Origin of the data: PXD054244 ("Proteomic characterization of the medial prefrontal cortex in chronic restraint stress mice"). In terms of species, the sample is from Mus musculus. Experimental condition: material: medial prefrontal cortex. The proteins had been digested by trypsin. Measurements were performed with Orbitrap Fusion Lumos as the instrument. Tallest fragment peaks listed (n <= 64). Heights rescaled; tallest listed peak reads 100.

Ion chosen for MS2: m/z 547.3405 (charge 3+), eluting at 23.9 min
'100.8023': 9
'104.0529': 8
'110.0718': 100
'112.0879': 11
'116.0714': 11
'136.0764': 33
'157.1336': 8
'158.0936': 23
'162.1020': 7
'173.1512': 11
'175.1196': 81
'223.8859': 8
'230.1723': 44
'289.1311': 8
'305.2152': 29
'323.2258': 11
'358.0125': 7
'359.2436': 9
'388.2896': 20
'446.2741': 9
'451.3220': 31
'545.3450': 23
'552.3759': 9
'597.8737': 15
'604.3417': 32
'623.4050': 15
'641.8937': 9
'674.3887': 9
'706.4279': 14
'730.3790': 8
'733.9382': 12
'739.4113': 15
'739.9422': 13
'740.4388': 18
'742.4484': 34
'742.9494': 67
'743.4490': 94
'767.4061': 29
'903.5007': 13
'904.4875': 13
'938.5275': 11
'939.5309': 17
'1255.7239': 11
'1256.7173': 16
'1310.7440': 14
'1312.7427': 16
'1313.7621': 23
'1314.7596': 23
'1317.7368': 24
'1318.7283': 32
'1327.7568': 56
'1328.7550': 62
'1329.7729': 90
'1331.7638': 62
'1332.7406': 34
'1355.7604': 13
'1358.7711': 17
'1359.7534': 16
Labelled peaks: 112.0879 (immonium R-NH3), 158.0936 (y1-NH3), 175.1196 (y1), 305.2152 (tag ion), 359.2436 (y3), 446.2741 (y4), 545.3450 (y5), 597.8737 (b5++), 674.3887 (y6), 903.5007 (y8)
Call: [TMTpro]-K[TMTpro]TQEVSALR
Reliability: fairly confident, 90%
Mods: a TMTpro tag on the N-terminus and a TMTpro tag on K1 | Elemental formula: C59[13C]14H128N16[15N]4O21 | Explained intensity: 15% | Bond coverage: 6 of 8 | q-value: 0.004 | From protein: Kinesin-like protein KIF21B (Kif21b, Q9QXL1) | Location: 816-824 | Organism: Mus musculus | Order not shown by the fragments: T2-Q3, A7-L8